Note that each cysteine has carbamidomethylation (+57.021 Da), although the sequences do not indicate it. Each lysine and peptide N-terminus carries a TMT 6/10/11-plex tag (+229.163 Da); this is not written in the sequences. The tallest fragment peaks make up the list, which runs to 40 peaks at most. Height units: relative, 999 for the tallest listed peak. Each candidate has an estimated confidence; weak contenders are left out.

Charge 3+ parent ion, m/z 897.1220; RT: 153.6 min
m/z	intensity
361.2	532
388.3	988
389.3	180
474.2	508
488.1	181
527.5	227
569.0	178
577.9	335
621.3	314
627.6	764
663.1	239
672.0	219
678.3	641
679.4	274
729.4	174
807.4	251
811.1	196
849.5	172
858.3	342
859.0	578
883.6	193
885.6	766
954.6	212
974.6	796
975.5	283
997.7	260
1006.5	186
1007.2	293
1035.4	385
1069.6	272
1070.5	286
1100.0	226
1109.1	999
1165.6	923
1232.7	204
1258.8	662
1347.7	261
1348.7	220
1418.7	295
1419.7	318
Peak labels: 388.3 is b_2; 1165.6 is b_20++; 974.6 is b_8; 627.6 is b_11-H2O++; 678.3 is y_5; 361.2 is y_2; 474.2 is y_3; 1035.4 is b_18++; 858.3 is y_14++; 1419.7 is y_11 13C; 621.3 is y_4; 1418.7 is y_11; 975.5 is b_8 13C; 1069.6 is y_8; 1347.7 is y_10; 997.7 is b_17-H2O++ or y_17-NH3++; 807.4 is y_6; 663.1 is b_12-H2O++; 1348.7 is y_10 13C; 672.0 is b_12++; 954.6 is y_7; 1232.7 is y_9; 811.1 is b_14++; 1006.5 is b_17++ or y_17++; 389.3 is b_2 13C; 729.4 is b_13++; 849.5 is y_14-H2O++
Sequences that fit:
- GTPPPPPTPTVADYDFEGFLWR [confident, 99%]
PTMs: only the fixed ones; Cleavages seen: 12 of 21; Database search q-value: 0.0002; Organism: Paratrimastix pyriformis

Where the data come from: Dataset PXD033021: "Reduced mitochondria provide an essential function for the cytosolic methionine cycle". Species: Paratrimastix pyriformis. Conditions of this sample: material: cells; tmt channels: differential centrifugation subcellular fractions (LOPIT). Digestion was done with trypsin. The fragmentation method was CID, and the measurements were made on Orbitrap Fusion. Expect fragment mass errors of up to 0.5 m/z.